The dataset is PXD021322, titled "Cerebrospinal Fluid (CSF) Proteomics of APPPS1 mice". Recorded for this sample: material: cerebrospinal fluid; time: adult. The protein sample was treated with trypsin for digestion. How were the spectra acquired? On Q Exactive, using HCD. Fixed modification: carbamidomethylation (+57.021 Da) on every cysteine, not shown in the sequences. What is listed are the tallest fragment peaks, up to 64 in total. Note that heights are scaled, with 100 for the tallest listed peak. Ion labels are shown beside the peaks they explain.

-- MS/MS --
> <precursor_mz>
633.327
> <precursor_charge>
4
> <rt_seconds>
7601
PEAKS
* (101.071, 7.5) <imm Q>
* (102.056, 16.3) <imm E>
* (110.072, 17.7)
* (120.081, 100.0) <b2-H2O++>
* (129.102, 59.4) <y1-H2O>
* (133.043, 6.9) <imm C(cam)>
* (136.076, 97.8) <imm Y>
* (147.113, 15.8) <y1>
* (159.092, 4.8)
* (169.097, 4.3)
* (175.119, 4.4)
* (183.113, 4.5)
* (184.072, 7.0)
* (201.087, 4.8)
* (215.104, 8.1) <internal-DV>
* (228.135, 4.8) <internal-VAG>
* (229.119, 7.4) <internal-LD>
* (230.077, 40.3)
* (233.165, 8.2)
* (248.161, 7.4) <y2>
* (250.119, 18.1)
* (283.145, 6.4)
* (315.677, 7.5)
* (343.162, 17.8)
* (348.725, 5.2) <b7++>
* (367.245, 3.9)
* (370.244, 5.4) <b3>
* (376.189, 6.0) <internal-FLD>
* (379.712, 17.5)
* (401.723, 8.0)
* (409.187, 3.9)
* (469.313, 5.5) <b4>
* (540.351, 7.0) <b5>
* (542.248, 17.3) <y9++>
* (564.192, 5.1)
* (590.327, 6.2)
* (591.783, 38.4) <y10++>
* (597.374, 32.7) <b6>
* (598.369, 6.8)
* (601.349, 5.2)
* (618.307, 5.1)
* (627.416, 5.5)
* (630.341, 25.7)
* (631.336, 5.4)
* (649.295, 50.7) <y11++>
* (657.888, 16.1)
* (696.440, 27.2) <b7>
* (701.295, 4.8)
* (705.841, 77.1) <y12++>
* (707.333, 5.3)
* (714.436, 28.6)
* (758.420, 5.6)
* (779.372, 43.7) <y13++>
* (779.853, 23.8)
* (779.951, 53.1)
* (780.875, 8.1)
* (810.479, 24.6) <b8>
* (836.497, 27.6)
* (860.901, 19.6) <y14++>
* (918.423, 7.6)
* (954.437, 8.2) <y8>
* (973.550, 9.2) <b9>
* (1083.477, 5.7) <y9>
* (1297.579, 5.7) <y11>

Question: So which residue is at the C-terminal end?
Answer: Lysine, K.

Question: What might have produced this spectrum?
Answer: KQLVAGVNYFLDVEMGRTTCTK [99%]

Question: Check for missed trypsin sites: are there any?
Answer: 2: after K1 and R17.

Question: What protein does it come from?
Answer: Cystatin-C (Cst3, P21460), residues 74 to 95.

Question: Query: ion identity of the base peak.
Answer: Ion: b2-H2O++. m/z: 120.081. Corresponds to the first 2 residues (KQ), charge 2+ after loss of water.